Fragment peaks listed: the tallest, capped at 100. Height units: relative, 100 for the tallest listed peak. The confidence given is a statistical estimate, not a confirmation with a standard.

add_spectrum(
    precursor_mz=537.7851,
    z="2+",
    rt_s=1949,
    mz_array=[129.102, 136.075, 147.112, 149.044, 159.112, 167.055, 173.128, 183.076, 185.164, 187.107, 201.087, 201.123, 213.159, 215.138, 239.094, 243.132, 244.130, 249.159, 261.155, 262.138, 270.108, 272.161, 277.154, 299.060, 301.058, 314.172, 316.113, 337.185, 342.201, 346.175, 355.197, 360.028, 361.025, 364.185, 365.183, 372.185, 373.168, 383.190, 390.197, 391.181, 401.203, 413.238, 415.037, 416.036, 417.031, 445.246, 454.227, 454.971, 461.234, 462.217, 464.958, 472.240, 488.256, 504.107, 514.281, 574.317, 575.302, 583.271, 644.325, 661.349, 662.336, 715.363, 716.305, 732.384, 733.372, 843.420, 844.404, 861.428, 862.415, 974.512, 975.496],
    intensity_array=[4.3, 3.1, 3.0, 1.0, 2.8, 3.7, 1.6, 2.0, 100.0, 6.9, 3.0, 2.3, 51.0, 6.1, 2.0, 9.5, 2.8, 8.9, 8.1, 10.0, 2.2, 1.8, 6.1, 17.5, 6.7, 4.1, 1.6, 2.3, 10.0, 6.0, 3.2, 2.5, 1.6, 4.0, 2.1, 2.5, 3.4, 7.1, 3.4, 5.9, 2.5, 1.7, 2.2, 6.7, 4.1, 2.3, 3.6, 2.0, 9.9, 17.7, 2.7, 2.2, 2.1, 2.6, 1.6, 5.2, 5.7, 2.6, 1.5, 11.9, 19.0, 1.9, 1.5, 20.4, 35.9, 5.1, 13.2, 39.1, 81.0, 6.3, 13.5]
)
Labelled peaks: a2 = 185.164 | y8 = 862.415 | b2 = 213.159 | y7 = 733.372 | y6 = 662.336 | y4 = 462.217 | y9 = 975.496 | y8-H2O = 844.404 | b3 = 342.201 | y2 = 262.138 | internal-LE = 243.132 | internal-LE-CO = 215.138 | y3 = 391.181 | y5 = 575.302 | y1-H2O = 129.102 | internal-LEA = 314.172 | y3-H2O = 373.168 | internal-EA = 201.087 | y1 = 147.112 | y2-H2O = 244.130 | internal-LEAS = 401.203 | internal-SI = 201.123 | y9++ = 488.256 | internal-EA-H2O = 183.076 | y7-H2O = 715.363 | internal-ASI = 272.161 | b4 = 413.238 | internal-AEN(deam) = 316.113 | internal-SI-CO = 173.128 | y6-H2O = 644.325
Candidate sequences:
#1 VLEASIAEN(deam)K, probability 0.99
Modified residues: deamidation on N9
Explained intensity: 64%
Bond coverage: 9 of 9
Protein: Ubiquitin carboxyl-terminal hydrolase 25 (USP25, Q9UHP3)
Measured neutral mass: 1073.556 Da

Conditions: The specimen is from Homo sapiens. The peptides come from proteins digested with trypsin. Precursor fragmentation: HCD.